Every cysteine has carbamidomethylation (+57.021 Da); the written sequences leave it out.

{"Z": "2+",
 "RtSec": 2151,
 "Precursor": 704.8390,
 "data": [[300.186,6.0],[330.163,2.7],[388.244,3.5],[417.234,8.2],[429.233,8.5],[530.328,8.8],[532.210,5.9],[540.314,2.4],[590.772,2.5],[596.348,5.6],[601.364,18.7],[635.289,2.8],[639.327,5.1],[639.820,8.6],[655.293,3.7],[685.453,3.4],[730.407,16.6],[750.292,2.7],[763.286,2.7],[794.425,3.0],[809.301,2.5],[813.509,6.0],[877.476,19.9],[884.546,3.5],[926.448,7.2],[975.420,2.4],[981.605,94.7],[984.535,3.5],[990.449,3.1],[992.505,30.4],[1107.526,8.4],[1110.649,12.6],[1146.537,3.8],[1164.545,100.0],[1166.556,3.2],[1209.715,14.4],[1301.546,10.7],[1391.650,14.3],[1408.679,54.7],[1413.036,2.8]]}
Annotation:
y4	530.33
b5	532.21
y5	601.36
y11++	639.33
y6	730.41
y7	877.48
y8	992.51
y9	1107.53
y10-H2O	1146.54
y10	1164.55
precursor	1408.68
Assignment: MIGDDFEALELR (prob. 99%)
Theoretical neutral mass: 1407.6704 Da
Intensity explained: 52%
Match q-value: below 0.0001
Protein: CUE domain-containing protein (PDIGIT_LOCUS131, A0A9W4U2E6)
Species: Periconia digitata
Neutral mass: 1407.663 Da
Probable second peptide in the scan: SIVEPAGALALAGLK (2+), giving b4 429.23, y11 981.61, y12 1110.65, y13 1209.72

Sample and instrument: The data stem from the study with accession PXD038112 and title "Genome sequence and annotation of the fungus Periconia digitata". Origin (species): Periconia digitata. Experimental condition: strain: Y3 (CNCM I-4278); material: mycelium. Digestion enzyme: trypsin. For these measurements the instrument was timsTOF Pro.